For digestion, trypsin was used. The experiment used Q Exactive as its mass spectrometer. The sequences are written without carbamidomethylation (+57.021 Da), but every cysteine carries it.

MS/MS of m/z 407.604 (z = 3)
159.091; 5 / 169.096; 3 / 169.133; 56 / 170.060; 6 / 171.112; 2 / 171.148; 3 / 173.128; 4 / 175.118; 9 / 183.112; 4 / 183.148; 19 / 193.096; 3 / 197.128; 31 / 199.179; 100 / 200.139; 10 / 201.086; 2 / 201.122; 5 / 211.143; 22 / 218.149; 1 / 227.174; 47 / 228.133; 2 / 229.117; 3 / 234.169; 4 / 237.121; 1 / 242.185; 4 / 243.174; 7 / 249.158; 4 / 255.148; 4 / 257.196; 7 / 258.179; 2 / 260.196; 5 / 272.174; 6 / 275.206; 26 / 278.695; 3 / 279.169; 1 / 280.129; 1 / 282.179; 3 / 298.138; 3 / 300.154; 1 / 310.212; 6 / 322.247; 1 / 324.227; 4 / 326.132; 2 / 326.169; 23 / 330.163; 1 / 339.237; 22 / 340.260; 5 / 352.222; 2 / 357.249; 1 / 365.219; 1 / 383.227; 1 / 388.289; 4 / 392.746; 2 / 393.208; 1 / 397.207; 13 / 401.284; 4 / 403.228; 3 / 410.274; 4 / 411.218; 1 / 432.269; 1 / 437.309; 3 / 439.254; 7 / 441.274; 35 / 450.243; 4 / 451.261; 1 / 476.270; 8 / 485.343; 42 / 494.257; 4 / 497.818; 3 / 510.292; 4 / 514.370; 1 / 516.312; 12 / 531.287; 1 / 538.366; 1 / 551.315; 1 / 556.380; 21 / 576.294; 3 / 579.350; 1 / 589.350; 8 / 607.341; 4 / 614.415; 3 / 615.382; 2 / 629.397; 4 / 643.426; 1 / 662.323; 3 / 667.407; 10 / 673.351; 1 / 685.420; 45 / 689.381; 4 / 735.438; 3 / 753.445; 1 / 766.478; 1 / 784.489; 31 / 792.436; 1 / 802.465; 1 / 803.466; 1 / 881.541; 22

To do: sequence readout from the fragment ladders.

A precursor at m/z 407.604 with charge 3+ means a neutral mass of 1219.790 Da.

y ladder (C-terminus first), start = water + proton (19.018):
y2 275.206: +256.188 = possibly K + K
y3 388.289: +113.083 = L/I
y4 485.343: +97.054 = P
y5 556.380: +71.037 = A
y6 685.420: +129.040 = E
y7 784.489: +99.069 = V
y8 881.541: +97.052 = P
From the final y ion to the whole peptide (MH+): 339.26 = an unresolved gap

b fragments, read from the N-terminus, starting with one proton (1.007):
b2 227.174: +226.167 = possibly L/I + L/I
b3 340.260: +113.086 = L/I
b4 437.309: +97.049 = P

Combined: (226.167 Da)LPVEAPL(256.188 Da). These steps give only the mass of each gap. L = Leu or Ile.

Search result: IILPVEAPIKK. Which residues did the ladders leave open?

226.167 = II (calculated 226.168)
256.188 = KK (calculated 256.190)
Calculated mass 1219.790 Da; observed 1219.790 Da.

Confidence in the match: confident, 99%
Peak identities: y2 at 275.206, y3 at 388.289, y4 at 485.343, y4^2 at 243.174, y5 at 556.380, y5^2 at 278.695, y6 at 685.420, y7 at 784.489, y7^2 at 392.746, y8 at 881.541, y8^2 at 441.274, y9^2 at 497.818, b2 at 227.174, b3 at 340.260, b4 at 437.309, y2-H2O at 257.196, y2-NH3 at 258.179, y6-H2O at 667.407, y7-H2O at 766.478, y8-H2O^2 at 432.269, b3-H2O at 322.247, a2 at 199.179, int(AP) at 169.096, int(PV-CO) at 169.133, int(LP-CO) at 183.148, int(PV) at 197.128, int(EA) at 201.086, int(VE-CO) at 201.122, int(LP) at 211.143, int(VE) at 229.117, int(IK) at 242.185, int(EAP-H2O) at 280.129, int(API) at 282.179, int(EAP) at 298.138, int(VEA) at 300.154, int(LPV) at 310.212, int(ILP) at 324.227, int(PVE) at 326.169, int(PIK) at 339.237, int(PVEA) at 397.207, int(APIK) at 410.274, int(EAPI) at 411.218, int(LPVE) at 439.254, int(PVEAP) at 494.257, int(PVEAPI) at 607.341